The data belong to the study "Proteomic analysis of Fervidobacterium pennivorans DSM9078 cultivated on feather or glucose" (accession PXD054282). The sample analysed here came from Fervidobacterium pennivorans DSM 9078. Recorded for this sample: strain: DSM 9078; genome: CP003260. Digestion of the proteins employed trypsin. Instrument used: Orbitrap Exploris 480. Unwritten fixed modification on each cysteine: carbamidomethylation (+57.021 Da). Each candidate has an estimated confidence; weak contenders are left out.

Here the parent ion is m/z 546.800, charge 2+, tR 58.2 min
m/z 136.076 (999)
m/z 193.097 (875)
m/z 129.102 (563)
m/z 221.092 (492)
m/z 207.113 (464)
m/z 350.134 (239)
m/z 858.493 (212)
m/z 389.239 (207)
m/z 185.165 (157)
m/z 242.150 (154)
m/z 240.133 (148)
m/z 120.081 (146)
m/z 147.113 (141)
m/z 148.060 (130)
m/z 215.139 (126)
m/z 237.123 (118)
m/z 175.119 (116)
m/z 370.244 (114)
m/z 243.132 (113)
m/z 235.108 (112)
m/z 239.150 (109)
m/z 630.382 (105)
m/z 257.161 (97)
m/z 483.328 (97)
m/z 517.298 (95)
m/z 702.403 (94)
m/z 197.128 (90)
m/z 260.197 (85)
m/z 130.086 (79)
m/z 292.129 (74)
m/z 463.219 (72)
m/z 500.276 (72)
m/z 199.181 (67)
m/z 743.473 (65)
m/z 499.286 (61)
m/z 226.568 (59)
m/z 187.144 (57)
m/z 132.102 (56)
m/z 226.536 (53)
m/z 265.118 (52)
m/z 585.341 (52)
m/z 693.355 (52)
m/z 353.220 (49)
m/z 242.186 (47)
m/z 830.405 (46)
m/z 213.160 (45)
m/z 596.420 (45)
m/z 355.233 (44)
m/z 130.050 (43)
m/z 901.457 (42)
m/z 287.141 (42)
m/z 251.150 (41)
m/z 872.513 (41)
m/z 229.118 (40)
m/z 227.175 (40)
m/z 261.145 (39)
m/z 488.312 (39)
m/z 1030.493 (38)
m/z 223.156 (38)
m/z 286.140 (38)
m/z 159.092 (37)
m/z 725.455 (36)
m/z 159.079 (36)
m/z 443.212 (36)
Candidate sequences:
  GYEIIQKIE	0.99
Mods: none | Theoretical neutral mass: 1091.5863 Da | Bond coverage: 7 of 8 | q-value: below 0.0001 | Protein: Zn-dependent protease-like protein (Ferpe_1909, H9UEL5) | Neutral mass: 1091.585 Da
Explained peaks: 148.06 is y1 | 261.15 is y2 | 389.24 is y3 | 517.30 is y4 | 630.38 is y5 | 743.47 is y6 | 872.51 is y7 | 221.09 is b2 | 350.13 is b3 | 463.22 is b4 | 130.05 is y1-H2O | 243.13 is y2-H2O | 499.29 is y4-H2O | 500.28 is y4-NH3 | 725.46 is y6-H2O | 193.10 is a2 | 199.18 is int. II-CO | 227.18 is int. II | 242.15 is int. IQ | 242.19 is int. KI | 257.16 is int. QK | 355.23 is int. IIQ | 370.24 is int. IQK | 483.33 is int. IIQK | 136.08 is Imm-Y